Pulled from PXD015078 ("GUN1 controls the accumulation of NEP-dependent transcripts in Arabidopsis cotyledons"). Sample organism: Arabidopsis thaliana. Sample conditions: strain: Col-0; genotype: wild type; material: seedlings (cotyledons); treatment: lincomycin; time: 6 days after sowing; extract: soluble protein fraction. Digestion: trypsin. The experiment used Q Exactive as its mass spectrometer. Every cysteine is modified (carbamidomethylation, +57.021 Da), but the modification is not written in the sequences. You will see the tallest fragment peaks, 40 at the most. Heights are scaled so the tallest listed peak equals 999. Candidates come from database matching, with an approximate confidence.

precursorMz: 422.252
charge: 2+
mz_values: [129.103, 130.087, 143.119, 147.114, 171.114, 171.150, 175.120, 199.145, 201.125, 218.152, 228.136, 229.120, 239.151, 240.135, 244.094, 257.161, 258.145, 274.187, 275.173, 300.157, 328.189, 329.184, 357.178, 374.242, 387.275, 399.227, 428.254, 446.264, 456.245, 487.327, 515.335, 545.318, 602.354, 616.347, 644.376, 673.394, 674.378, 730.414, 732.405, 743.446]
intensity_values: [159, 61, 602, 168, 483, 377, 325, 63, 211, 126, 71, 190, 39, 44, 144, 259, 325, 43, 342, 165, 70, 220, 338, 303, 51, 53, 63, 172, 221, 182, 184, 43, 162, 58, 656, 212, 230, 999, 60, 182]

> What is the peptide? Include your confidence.
LGADIVQK, 0.99

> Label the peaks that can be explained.
129.103 -> y1-H2O+ | 130.087 -> y1-NH3+ | 143.119 -> a2+ | 147.114 -> y1+ | 171.114 -> b2+ | 201.125 -> internal-DI-CO | 228.136 -> internal-VQ | 229.120 -> internal-DI | 244.094 -> internal-GAD | 257.161 -> y2-H2O+ | 258.145 -> y2-NH3+ | 275.173 -> y2+ | 300.157 -> internal-ADI | 328.189 -> internal-DIV | 329.184 -> a4+ | 357.178 -> b4+ | 374.242 -> y3+ | 399.227 -> internal-ADIV | 456.245 -> internal-DIVQ | 487.327 -> y4+ | 602.354 -> y5+ | 673.394 -> y6+ | 730.414 -> y7+